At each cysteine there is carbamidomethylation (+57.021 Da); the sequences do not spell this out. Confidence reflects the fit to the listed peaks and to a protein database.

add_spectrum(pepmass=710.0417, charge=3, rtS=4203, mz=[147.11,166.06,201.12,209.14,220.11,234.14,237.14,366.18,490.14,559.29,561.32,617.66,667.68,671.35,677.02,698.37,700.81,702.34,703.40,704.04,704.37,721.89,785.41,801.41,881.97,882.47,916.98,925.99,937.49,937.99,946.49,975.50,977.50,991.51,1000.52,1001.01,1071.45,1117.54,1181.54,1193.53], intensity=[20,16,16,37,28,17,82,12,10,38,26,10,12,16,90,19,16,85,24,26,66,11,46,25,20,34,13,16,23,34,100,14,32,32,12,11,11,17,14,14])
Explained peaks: y1 +K at 147.11 | y5 at 559.29 | y12 2+ at 703.40 | y15 2+ +ELD at 881.97 | y16 2+ +E at 946.49 | y17 3+ +H at 677.02 | b2 +VH at 237.14 | b3 +E at 366.18 | b13 2+ at 785.41 | b15 2+ +PP at 882.47 | b16 2+ +S at 925.99 | b17 2+ +M at 991.51 | y16-H2O 2+ at 937.49 | y16-NH3 2+ at 937.99 | b16-H2O 2+ at 916.98 | a2 at 209.14 | precursor-H2O 3+ at 704.04 | precursor-NH3 3+ at 704.37
Likeliest peptide: VHEELDRVIGRHQPPSMK
How sure: 0.90
Modified residues: none
Calculated mass: 2127.1007 Da
Mass error: +1.2 ppm
Matched intensity: 62%
Bonds covered: 8 of 17
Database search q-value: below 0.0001
Source protein: Cytochrome P450 2C44 (Cyp2c23, E9Q5K4)
Species: Mus musculus

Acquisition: Sample origin: Mus musculus. The study asks how the mRNA-binding protein CLUH organises mitochondrial metabolism in liver cells in response to nutrients. Label-free proteomics compared primary hepatocytes from liver-specific Cluh knockout mice and wild-type littermates, under basal glucose-rich medium and after 2 h of HBSS starvation. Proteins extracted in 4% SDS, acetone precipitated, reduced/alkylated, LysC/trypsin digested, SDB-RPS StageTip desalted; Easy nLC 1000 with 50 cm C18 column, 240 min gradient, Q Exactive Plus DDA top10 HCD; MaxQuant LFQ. Experimental condition: material: primary hepatocytes; genotype: liver-specific Cluh knockout. Protease for the digest: trypsin. How were the ions fragmented? By HCD.